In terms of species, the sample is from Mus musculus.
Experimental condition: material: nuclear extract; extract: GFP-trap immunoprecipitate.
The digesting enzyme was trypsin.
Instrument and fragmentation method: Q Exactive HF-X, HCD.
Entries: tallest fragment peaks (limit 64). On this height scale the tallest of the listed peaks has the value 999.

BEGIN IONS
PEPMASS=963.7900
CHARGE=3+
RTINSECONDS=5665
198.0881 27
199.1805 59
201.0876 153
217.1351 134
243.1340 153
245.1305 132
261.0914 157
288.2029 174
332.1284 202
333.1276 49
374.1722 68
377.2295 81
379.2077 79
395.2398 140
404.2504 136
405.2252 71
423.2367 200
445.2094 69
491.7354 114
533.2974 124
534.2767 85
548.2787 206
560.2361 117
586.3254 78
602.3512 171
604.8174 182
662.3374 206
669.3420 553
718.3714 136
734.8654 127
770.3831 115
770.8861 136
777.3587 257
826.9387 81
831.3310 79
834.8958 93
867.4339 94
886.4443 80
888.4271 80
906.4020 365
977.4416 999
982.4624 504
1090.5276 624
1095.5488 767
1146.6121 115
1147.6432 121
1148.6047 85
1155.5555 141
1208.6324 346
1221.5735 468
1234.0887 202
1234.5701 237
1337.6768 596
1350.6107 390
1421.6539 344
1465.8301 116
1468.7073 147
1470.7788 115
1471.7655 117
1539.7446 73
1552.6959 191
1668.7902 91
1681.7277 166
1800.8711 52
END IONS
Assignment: LATHPFEADLLEMAEMIAEDEEKEK
Assignment confidence: 99%
Modifications: none; Chemical formula: C125H197N29O45S2; Explained intensity: 83%; Backbone bonds with an ion: 16 of 24; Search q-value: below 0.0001; Protein match: Zinc finger MYM-type protein 4 (Zmym4, A2A791); Residues: 1038-1062; Measured neutral mass: 2888.348 Da
Peak annotations: y3 +KEK = 404.2504, y4 +E = 533.2974, y5 +E = 662.3374, y6 +D = 777.3587, y7 +E = 906.4020, y8 +A = 977.4416, y9 +I = 1090.5276, y10 +M = 1221.5735, y11 +E = 1350.6107, y12 +A = 1421.6539, y13 +M = 1552.6959, y14 +E = 1681.7277, y21²⁺ = 1234.0887, b4 = 423.2367, b8 = 867.4339, b9 +D = 982.4624, b9²⁺ = 491.7354, b10 +L = 1095.5488, b10²⁺ = 548.2787, b11 +L = 1208.6324, b11²⁺ = 604.8174, b12 +E = 1337.6768, b12²⁺ = 669.3420, b13 +M = 1468.7073, b13²⁺ = 734.8654, b14 +A = 1539.7446, b14²⁺ = 770.3831, b15 +E = 1668.7902, b15²⁺ = 834.8958, b4-H2O = 405.2252, b22-H2O²⁺ = 1234.5701, a4 = 395.2398, internal-EA = 201.0876, internal-PF-CO = 217.1351, internal-LE = 243.1340, internal-PF = 245.1305, internal-EM = 261.0914, internal-EMA = 332.1284, internal-PFE = 374.1722, internal-PFEA = 445.2094, internal-PFEAD = 560.2361, b14²⁺ isotope = 770.8861